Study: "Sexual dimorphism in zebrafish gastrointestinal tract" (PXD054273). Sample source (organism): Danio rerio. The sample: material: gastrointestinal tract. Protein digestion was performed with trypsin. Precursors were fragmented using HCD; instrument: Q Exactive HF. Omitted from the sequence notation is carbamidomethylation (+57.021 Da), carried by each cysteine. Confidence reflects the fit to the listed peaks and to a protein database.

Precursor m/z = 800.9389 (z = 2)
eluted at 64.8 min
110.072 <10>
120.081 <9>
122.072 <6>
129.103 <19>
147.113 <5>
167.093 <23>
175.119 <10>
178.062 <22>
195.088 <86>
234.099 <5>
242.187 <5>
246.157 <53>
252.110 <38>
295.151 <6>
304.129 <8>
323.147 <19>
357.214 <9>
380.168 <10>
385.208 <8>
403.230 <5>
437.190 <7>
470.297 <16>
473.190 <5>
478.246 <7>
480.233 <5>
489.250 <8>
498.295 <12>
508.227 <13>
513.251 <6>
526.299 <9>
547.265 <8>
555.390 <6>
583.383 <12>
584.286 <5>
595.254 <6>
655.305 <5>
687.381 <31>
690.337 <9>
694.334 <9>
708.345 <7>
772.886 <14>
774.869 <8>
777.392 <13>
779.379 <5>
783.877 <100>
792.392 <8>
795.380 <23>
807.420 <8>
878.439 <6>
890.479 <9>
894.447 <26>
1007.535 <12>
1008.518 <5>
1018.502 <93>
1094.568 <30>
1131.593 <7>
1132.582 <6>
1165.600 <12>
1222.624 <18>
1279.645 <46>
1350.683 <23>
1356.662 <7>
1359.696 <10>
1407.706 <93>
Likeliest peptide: IKDLLPSGAIDAMTR [high]
Modified residues: none
Molecular formula: C69H121N19O22S
Calculated monoisotopic mass: 1599.8654 Da
Mass error: -1.4 ppm
Intensity explained: 17%
Backbone bonds with an ion: 7 of 14
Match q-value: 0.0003
Observed mass: 1599.863 Da
Order not fixed by the main ion series: I1-K2, P6-G8, A9-D11, A12-T14
Peak annotations:
110.072 <10> unassigned
120.081 <9> unassigned
122.072 <6> unassigned
129.103 <19> unassigned
147.113 <5> unassigned
167.093 <23> unassigned
175.119 <10> y1
178.062 <22> unassigned
195.088 <86> unassigned
234.099 <5> unassigned
242.187 <5> b2
246.157 <53> unassigned
252.110 <38> unassigned
295.151 <6> unassigned
304.129 <8> unassigned
323.147 <19> unassigned
357.214 <9> b3
380.168 <10> unassigned
385.208 <8> unassigned
403.230 <5> unassigned
437.190 <7> unassigned
470.297 <16> b4
473.190 <5> unassigned
478.246 <7> y4
480.233 <5> unassigned
489.250 <8> unassigned
498.295 <12> unassigned
508.227 <13> unassigned
513.251 <6> unassigned
526.299 <9> unassigned
547.265 <8> unassigned
555.390 <6> a5
583.383 <12> b5
584.286 <5> unassigned
595.254 <6> unassigned
655.305 <5> unassigned
687.381 <31> unassigned
690.337 <9> unassigned
694.334 <9> unassigned
708.345 <7> unassigned
772.886 <14> unassigned
774.869 <8> unassigned
777.392 <13> y7
779.379 <5> unassigned
783.877 <100> unassigned
792.392 <8> unassigned
795.380 <23> unassigned
807.420 <8> unassigned
878.439 <6> unassigned
890.479 <9> unassigned
894.447 <26> unassigned
1007.535 <12> unassigned
1008.518 <5> unassigned
1018.502 <93> y10
1094.568 <30> unassigned
1131.593 <7> y11
1132.582 <6> unassigned
1165.600 <12> unassigned
1222.624 <18> unassigned
1279.645 <46> unassigned
1350.683 <23> unassigned
1356.662 <7> unassigned
1359.696 <10> y13
1407.706 <93> unassigned
Probably mixed in: GHGAGGASIVTFWDAR, charge 2, m/z 801.39; its peaks: 195.088: b2; 246.157: y2; 252.110: b3; 323.147: b4; 380.168: b5; 437.190: b6; 508.227: b7; 547.265: y4; 694.334: y5; 708.345: b9; 795.380: y6; 894.447: y7; 1007.535: y8; 1094.568: y9; 1165.600: y10; 1222.624: y11; 1279.645: y12; 1350.683: y13; 1407.706: y14